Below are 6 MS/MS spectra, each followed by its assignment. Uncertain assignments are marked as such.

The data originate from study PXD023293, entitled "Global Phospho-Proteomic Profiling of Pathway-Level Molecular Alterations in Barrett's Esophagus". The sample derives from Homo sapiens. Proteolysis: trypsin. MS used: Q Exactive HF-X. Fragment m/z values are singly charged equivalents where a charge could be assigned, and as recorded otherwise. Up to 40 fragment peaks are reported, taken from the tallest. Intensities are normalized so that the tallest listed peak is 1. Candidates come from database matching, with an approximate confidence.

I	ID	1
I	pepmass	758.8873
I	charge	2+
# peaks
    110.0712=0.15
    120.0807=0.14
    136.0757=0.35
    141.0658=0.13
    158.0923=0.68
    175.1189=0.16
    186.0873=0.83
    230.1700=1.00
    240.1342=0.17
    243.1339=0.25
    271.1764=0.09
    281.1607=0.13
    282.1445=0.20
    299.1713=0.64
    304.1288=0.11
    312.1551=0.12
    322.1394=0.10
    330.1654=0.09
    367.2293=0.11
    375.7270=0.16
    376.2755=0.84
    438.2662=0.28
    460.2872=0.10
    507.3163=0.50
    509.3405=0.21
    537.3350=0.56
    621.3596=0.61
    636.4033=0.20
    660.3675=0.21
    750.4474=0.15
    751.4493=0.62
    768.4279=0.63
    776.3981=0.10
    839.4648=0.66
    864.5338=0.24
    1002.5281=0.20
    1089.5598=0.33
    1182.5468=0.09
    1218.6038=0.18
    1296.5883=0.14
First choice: NALESYAFNMK(tmt) (0.99)
Mods: a TMT 6/10/11-plex tag on K11 | Formula: C65[13C]4H106N15[15N]O20S | Matched intensity: 70% | Neutral mass: 1515.760 Da | Stretches of unproven order: N1-A2
Fragment assignments: cleaved tag at 230.1700, y1 at 376.2755, b2 at 186.0873, a2 at 158.0923, y5 at 839.4648, b3 at 299.1713, y4 at 768.4279, y3 at 621.3596, y2 at 507.3163, Imm-Y at 136.0757, y7 at 1089.5598, int LE at 243.1339, y6 at 1002.5281, b3-NH3 at 282.1445, y8 at 1218.6038, Imm-F at 120.0807, b3-H2O at 281.1607, int LES-H2O at 312.1551, int SYA-H2O at 304.1288, int SYA at 322.1394, int LES at 330.1654, a3 at 271.1764

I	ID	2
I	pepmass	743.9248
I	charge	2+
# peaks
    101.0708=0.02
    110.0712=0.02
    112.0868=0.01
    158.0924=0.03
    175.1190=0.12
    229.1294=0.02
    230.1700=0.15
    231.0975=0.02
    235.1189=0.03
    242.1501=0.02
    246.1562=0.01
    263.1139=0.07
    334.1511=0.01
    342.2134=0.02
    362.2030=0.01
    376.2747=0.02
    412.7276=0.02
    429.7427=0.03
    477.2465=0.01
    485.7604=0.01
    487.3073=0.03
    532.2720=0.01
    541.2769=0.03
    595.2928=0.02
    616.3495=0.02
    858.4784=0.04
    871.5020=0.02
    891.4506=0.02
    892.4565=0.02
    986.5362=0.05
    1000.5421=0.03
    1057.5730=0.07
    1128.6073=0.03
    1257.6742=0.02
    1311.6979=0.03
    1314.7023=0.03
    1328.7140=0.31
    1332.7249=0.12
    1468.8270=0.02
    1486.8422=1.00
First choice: (tmt)-KEEELQAALAR (0.75); else K(tmt)EEELQAALAR (0.20)
Neutral mass: 1485.835 Da
Fragment assignments, taking the likeliest candidate: precursor at 1486.8422, cleaved tag at 230.1700, y1 at 175.1190, b7 at 1057.5730, b6 at 986.5362, b5 at 858.4784, b2 at 487.3073, y9 at 1000.5421, b5^2 at 429.7427, b8 at 1128.6073, y1-NH3 at 158.0924, y8 at 871.5020, y2-NH3 at 229.1294, b3 at 616.3495, y3-NH3 at 342.2134, Imm-Q at 101.0708, y2 at 246.1562, Imm-R-NH3 at 112.0868

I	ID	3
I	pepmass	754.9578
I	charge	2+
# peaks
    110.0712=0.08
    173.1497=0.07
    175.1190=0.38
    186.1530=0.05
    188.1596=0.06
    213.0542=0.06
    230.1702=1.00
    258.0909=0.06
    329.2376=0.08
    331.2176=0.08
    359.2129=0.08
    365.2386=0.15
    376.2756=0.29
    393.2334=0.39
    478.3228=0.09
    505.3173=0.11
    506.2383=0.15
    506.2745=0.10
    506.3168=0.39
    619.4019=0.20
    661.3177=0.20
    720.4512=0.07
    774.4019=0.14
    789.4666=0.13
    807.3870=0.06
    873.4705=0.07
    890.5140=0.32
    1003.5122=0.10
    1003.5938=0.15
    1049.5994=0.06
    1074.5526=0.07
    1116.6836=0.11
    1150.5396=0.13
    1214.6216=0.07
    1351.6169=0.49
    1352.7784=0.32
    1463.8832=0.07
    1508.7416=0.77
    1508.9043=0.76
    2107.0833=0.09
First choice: (tmt)-YLITGNLEK(tmt) (0.99)
Mods: a TMT 6/10/11-plex tag on the N-terminus and a TMT 6/10/11-plex tag on K9 | Formula: C64[13C]8H119N13[15N]2O19 | Matched intensity: 52% | Protein match: Coatomer subunit alpha (COPA, P53621) | Position in protein: 707-715 | Neutral mass: 1507.901 Da | Peptide ends: one end was not made by the enzyme | Stretches of unproven order: G5-L7
Fragment assignments: cleaved tag at 230.1702, precursor at 1508.9043, b1 at 393.2334, b2 at 506.3168, y6 at 890.5140, y1 at 376.2756, b3 at 619.4019, y7 at 1003.5938, a1 at 365.2386, y5 at 789.4666, y8 at 1116.6836, y2 at 505.3173, a2 at 478.3228, b4 at 720.4512

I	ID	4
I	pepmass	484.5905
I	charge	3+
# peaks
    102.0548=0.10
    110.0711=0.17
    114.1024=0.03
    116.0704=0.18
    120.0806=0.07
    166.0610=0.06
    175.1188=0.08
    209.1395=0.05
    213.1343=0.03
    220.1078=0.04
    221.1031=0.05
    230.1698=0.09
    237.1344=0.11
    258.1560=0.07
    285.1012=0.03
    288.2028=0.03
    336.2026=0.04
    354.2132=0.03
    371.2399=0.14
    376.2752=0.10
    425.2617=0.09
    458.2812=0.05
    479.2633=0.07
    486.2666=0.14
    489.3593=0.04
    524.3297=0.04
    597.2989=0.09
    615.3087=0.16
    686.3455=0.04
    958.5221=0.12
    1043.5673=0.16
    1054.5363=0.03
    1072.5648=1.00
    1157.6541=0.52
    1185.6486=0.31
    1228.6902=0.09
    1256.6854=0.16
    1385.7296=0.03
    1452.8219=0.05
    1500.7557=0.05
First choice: TPAQYDASELK(tmt) (0.60)
Neutral mass: 1450.750 Da
Fragment assignments: y1 at 376.2752, Imm-E at 102.0548, cleaved tag at 230.1698, y2 at 489.3593

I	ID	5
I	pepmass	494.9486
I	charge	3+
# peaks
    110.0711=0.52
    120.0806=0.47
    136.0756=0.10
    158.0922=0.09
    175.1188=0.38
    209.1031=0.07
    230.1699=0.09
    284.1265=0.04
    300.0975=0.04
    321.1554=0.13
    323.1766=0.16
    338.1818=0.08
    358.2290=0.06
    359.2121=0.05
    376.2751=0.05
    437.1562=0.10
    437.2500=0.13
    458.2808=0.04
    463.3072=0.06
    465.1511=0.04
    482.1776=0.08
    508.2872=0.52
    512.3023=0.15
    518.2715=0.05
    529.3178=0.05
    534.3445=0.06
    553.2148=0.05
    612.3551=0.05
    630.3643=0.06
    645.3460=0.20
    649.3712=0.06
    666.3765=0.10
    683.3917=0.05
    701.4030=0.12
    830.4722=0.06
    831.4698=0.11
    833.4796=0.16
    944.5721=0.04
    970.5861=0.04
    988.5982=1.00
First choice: (tmt)-GAPGPGPADASK(tmt) (0.90)
Mods: a TMT 6/10/11-plex tag on the N-terminus and a TMT 6/10/11-plex tag on K12 | Formula: C59[13C]8H109N15[15N]2O20 | Matched intensity: 11% | Protein match: Filamin-A (FLNA, P21333) | Position in protein: 2548-2559 | Neutral mass: 1481.824 Da | Peptide ends: one end was not made by the enzyme | Stretches of unproven order: G1-A2, P3-G4, P5-G6, P7-A8
Fragment assignments: b4 at 512.3023, b6 at 666.3765, cleaved tag at 230.1699, b2 at 358.2290, y2 at 463.3072, y4 at 649.3712, y3 at 534.3445, y1 at 376.2751

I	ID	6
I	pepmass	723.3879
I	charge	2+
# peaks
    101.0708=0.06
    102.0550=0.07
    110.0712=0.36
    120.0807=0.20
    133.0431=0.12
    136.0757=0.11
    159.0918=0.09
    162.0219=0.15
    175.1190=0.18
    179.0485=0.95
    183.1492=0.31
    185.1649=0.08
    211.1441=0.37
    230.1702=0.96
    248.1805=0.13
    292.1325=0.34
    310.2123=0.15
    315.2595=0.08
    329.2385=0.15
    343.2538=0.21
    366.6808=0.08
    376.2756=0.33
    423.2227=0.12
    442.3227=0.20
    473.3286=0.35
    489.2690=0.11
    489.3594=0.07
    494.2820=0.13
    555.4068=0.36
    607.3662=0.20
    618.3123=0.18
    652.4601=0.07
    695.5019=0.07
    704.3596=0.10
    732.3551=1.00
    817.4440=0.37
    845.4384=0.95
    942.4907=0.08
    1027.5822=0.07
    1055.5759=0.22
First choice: (tmt)-VC(cam)ENIPIVLC(cam) (0.99)
Mods: a TMT 6/10/11-plex tag on the N-terminus, carbamidomethylation on C2 and carbamidomethylation on C10 | Formula: C60[13C]4H109N14[15N]O18S2 | Matched intensity: 57% | Protein match: GTP-binding nuclear protein Ran (RAN, P62826) | Position in protein: 111-120 | Neutral mass: 1444.761 Da | Peptide ends: one end was not made by the enzyme | Stretches of unproven order: none
Fragment assignments: b4 at 732.3551, cleaved tag at 230.1702, y1 at 179.0485, b5 at 845.4384, a5 at 817.4440, y2 at 292.1325, b7 at 1055.5759, b3 at 618.3123, b1 at 329.2385, int PIV at 310.2123, Imm-C(cam) at 133.0431, b2 at 489.2690, a4 at 704.3596, b6 at 942.4907, Imm-E at 102.0550, a7 at 1027.5822